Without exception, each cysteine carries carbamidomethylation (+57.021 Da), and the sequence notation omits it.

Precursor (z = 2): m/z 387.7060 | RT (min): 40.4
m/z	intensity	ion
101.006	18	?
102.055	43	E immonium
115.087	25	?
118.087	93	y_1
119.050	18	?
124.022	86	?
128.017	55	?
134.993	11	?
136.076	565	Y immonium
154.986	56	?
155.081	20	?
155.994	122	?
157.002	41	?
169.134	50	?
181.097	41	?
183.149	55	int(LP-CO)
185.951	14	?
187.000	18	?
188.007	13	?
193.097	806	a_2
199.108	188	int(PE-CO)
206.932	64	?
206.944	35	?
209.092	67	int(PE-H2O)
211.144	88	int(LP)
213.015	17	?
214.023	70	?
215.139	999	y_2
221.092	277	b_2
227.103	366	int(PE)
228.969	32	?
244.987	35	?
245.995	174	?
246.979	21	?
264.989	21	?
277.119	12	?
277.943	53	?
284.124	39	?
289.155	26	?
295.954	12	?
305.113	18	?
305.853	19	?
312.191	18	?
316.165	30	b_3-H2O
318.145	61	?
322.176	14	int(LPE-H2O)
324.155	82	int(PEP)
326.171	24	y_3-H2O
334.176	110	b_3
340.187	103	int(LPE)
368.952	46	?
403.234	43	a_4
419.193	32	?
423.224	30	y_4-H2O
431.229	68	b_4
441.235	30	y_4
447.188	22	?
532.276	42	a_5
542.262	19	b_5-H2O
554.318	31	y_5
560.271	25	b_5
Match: GYLPEPV
Match probability: 90%
PTMs: none
Monoisotopic mass: 773.3960 Da
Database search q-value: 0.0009
Neutral mass: 773.397 Da
Termini: one end was not made by the enzyme

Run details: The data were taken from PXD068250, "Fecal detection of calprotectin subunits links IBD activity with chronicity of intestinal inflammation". Material from Homo sapiens was analysed. The enzyme used for digestion was trypsin. Instrument = Orbitrap Eclipse; fragmentation = HCD.